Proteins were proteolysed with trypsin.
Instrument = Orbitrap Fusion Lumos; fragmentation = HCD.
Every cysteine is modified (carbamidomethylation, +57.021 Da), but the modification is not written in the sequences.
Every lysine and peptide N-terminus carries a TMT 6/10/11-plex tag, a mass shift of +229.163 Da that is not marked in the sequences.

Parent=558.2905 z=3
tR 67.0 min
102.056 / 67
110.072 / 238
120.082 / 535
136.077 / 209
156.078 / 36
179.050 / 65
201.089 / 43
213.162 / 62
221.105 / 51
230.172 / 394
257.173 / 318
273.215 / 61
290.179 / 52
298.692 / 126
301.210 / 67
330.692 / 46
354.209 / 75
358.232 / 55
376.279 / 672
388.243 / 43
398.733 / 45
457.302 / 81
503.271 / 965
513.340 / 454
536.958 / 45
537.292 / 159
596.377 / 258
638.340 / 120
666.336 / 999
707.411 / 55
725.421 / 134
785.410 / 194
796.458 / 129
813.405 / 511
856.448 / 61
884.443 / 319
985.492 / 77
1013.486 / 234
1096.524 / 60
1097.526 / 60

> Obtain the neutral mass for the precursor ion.
1671.850 Da, from (m/z − 1.00728) × 3.

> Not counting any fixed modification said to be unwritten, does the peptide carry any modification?
Yes. Modification list: oxidation on M8.

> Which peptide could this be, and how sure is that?
ASDYFAEM(+15.99)HK (0.99)

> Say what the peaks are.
{"imm(E)": 102.056, "imm(H)": 110.072, "imm(F)": 120.082, "imm(Y)": 136.077, "internal-AE": 201.089, "whole tag": 230.172, "y2^2": 257.173, "a1": 273.215, "y3-CH4SO^2": 298.692, "b1": 301.210, "y3^2": 330.692, "y1": 376.279, "b2": 388.243, "b3": 503.271, "y2": 513.340, "prec-CH4SO^3": 536.958, "y3-CH4SO": 596.377, "a4": 638.340, "b4": 666.336, "y4-CH4SO": 725.421, "a5": 785.410, "y5-CH4SO": 796.458, "b5": 813.405, "a6": 856.448, "b6": 884.443, "a7": 985.492, "b7": 1013.486, "b8-CH4SO": 1096.524, "b8-CH4SO isotope": 1097.526}

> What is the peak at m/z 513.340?
mz=513.340; ion=y2; description=the last 2 residues (HK), charge 1+

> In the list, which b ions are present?
b1, b2, b3, b4, b5, b6 and b7.

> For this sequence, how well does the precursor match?
The calculated m/z is 558.2850, so the error is +9.8 ppm.